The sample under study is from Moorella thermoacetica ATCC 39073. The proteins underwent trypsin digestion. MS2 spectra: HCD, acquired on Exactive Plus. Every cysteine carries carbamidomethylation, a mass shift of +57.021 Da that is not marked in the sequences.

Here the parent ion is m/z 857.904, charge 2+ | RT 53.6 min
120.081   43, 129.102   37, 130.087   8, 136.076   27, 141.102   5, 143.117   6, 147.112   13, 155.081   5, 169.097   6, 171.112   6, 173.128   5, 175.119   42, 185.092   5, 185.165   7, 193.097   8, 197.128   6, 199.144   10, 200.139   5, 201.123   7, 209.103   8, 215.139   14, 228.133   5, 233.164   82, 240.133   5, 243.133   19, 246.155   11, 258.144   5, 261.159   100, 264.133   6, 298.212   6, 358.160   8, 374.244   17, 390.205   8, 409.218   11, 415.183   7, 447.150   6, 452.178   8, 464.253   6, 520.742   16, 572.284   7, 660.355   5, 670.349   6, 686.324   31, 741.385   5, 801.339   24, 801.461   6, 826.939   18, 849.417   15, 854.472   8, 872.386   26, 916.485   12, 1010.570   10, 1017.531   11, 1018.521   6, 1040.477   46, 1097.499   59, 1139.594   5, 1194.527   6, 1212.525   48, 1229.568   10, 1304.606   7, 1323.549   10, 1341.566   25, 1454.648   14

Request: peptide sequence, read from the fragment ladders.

The precursor has m/z 857.904 and charge 2+, which gives a neutral mass of 1713.793 Da.

y ions in order from the C-terminus, measured from water plus a proton (19.018):
y1 175.119: +156.101 = R
y2 246.155: +71.036 = A
y3 409.218: +163.063 = Y
y4 572.284: +163.066 = Y
y5 686.324: +114.040 = N
y? 872.386: +186.062 = maybe W, or A + D, or E + G; order not shown
y? 1040.477: +168.091 = maybe A + P; order not shown
y? 1097.499: +57.022 = G
y? 1212.525: +115.026 = perhaps D
y? 1341.566: +129.041 = E
y? 1454.648: +113.082 = L/I
Interval from the last y ion to the full peptide (MH+): 260.15 = maybe F + L/I; order not shown

Reading from the N-terminal end, the b series starts at a proton (1.007):
b2 261.159: +260.152 = maybe F + L/I; order not shown
b3 374.244: +113.085 = L/I

That gives (260.152 Da)LE(115.026 Da)G(168.091 Da)(186.062 Da)NYYAR; these steps do not settle the rest. Read L as L or I.

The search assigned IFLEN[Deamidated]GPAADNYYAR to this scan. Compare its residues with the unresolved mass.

Gap 260.152 -> IF (260.152)
Gap 115.026 -> N[Deamidated] (115.027)
Gap 168.091 -> PA (168.090)
Gap 186.062 -> AD (186.064)
Total: 1713.800 Da calculated, 1713.793 Da from the precursor.

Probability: 0.99
Fragment annotation: {"175.12": "y(1)", "246.16": "y(2)", "409.22": "y(3)", "572.28": "y(4)", "686.32": "y(5)", "872.39": "y(7)", "1040.48": "y(9)", "520.74": "y(9)^2", "1097.50": "y(10)", "1212.53": "y(11)", "1341.57": "y(12)", "1454.65": "y(13)", "261.16": "b(2)", "374.24": "b(3)", "1323.55": "y(12)-H2O", "233.16": "a(2)", "141.10": "internal PA-CO", "155.08": "internal GP", "169.10": "internal PA", "215.14": "internal LE-CO", "240.13": "internal PAA", "243.13": "internal LE", "358.16": "internal LEN[Deamidated]", "390.21": "internal FLE", "415.18": "internal LEN[Deamidated]G", "120.08": "Imm-F", "136.08": "Imm-Y"}